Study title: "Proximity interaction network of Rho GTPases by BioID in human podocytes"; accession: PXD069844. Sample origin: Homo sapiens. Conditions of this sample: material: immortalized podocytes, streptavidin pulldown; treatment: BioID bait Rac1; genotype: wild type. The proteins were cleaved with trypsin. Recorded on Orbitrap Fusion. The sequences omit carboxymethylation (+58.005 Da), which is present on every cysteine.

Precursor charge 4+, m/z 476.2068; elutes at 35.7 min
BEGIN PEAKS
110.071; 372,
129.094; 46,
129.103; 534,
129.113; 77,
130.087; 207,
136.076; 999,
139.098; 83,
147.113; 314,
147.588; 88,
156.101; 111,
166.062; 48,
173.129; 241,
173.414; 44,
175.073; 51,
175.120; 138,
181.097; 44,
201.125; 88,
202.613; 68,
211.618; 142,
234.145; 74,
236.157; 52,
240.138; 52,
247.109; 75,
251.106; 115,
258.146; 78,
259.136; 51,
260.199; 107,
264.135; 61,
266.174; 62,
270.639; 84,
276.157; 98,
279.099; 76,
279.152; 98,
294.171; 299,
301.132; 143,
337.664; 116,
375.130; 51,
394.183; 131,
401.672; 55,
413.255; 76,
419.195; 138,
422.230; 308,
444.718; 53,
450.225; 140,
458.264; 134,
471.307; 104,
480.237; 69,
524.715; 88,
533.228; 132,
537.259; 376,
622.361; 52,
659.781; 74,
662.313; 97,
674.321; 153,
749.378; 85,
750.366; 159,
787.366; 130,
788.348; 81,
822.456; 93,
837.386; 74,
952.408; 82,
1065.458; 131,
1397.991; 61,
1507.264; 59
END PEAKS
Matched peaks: 110.071 Imm-H, 129.103 y1-H2O, 129.113 a1, 130.087 y1-NH3, 136.076 Imm-Y, 147.113 y1, 147.588 b2++, 175.073 int. SS, 202.613 b3-H2O++, 211.618 b3++, 251.106 int. YS, 258.146 y2-H2O, 259.136 y2-NH3, 266.174 a2, 276.157 y2, 279.099 int. DY, 294.171 b2, 301.132 int. YH, 337.664 y6++, 394.183 b6++, 419.195 y7++, 422.230 b3, 450.225 y4, 524.715 b8-NH3++, 533.228 b8++, 537.259 y5, 674.321 y6, 787.366 b6, 837.386 y7, 952.408 y8, 1065.458 b8
First choice: RHQYSDYDYHSSSEK
Posterior probability: 99%
Elemental formula: C81H112N24O30 | Theoretical neutral mass: 1900.7976 Da | Error: +0.2 ppm | Bonds covered: 10 of 14 | Measured neutral mass: 1900.798 Da | Residues the ladder does not order: R1-H2, Y4-D6